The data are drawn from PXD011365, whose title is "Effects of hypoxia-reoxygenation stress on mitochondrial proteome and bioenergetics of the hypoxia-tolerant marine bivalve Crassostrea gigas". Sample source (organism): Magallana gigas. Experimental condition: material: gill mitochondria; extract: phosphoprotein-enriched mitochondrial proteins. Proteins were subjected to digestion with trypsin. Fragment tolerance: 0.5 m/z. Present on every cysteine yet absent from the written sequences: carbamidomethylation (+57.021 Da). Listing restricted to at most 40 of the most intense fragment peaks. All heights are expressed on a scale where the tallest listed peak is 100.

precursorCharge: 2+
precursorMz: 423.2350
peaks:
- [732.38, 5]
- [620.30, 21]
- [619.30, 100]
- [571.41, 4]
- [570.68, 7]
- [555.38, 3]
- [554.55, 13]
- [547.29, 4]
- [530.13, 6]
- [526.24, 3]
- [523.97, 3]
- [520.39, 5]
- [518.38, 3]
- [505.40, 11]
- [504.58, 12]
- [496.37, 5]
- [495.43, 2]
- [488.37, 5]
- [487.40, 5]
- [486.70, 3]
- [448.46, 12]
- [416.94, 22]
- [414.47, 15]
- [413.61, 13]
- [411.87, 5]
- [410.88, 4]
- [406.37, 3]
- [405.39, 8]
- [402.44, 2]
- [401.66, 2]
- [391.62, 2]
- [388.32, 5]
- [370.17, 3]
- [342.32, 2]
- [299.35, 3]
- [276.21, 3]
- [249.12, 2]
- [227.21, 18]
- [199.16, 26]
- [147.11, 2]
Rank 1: LIDVEEK
Probability correct: 0.99
Mods: none | Mass error: +1.5 ppm | Explained intensity: 60% | Bonds covered: 6 of 6 | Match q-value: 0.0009 | Measured neutral mass: 844.455 Da | Order taken from the database: none
Ion assignments: 147.11 is y1, 199.16 is a2, 227.21 is b2, 276.21 is y2, 342.32 is b3, 388.32 is y3-NH3, 405.39 is y3, 406.37 is y3 iso1, 414.47 is p-H2O++, 487.40 is y4-NH3, 504.58 is y4, 619.30 is y5, 620.30 is y5 iso1, 732.38 is y6